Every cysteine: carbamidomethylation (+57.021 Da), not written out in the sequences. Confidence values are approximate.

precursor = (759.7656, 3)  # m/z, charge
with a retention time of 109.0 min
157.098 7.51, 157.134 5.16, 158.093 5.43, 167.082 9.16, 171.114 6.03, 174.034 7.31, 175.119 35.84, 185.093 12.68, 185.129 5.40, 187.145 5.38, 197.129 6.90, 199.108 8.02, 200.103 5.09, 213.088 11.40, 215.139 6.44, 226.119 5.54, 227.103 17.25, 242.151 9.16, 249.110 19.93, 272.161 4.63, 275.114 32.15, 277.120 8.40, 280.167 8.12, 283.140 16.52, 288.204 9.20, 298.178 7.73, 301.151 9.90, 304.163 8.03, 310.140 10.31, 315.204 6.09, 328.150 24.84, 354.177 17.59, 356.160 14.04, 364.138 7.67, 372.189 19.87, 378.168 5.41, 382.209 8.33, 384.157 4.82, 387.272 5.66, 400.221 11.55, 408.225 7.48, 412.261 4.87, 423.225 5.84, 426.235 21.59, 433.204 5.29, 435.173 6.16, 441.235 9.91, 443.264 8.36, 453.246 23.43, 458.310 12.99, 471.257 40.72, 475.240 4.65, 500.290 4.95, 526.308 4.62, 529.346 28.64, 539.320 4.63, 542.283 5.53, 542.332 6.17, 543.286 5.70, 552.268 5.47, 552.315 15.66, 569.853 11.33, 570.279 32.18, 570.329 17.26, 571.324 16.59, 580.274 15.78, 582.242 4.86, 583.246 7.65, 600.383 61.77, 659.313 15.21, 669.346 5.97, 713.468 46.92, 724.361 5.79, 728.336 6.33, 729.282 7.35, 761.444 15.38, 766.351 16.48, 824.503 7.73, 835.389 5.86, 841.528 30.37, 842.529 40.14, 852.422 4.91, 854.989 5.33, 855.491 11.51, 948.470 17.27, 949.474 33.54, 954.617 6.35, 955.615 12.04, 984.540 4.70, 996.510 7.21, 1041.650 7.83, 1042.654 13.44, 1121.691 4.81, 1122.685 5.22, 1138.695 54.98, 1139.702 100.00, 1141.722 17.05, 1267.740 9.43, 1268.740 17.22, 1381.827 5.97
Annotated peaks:
ion	m/z
y6	600.383
y11	1138.695
y7	713.468
b6	471.257
y1	175.119
internal-PETLE	570.279
y8	841.528
y5	529.346
internal-PET	328.150
b6-18	453.246
internal-PSLQ	426.235
b5	372.189
b5-18	354.177
b7	570.329
b4-18	283.140
b7-18	552.315
y4	458.310
y11^2	569.853
internal-PET-18	310.140
internal-PETL	441.235
b4	301.151
y12	1267.740
y2	288.204
internal-AAV	242.151
a6	443.264
internal-PSL-18	280.167
y10	1041.650
internal-PSL	298.178
y8-17	824.503
y9	954.617
a7	542.332
y3	387.272
y1-17	158.093
b3	200.103
internal-PSLQL	539.320
internal-TAV	272.161
Candidates, best first:
#1 AGATAVVPETLEPSLQLAAAVLR: very high
Calculated monoisotopic mass: 2276.2740 Da | Matched intensity: 47% | Cleavages seen: 17 of 22 | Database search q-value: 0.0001 | Species: Chlamydomonas reinhardtii | Observed mass: 2276.275 Da | Order not fixed by the main ion series: A1-A3, P8-L11

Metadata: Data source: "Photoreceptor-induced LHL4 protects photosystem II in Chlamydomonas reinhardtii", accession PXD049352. Sample from Chlamydomonas reinhardtii. The study examines how the LHC-like protein LHL4, induced by UV-B and blue light photoreceptor signalling in Chlamydomonas reinhardtii, protects photosystem II under light stress. Crosslinking mass spectrometry was applied to LHL4-containing blue native gel bands from thylakoids to map its interaction with monomeric photosystem II core complexes. The digestion used trypsin. Analysis was carried out on Orbitrap Exploris 480.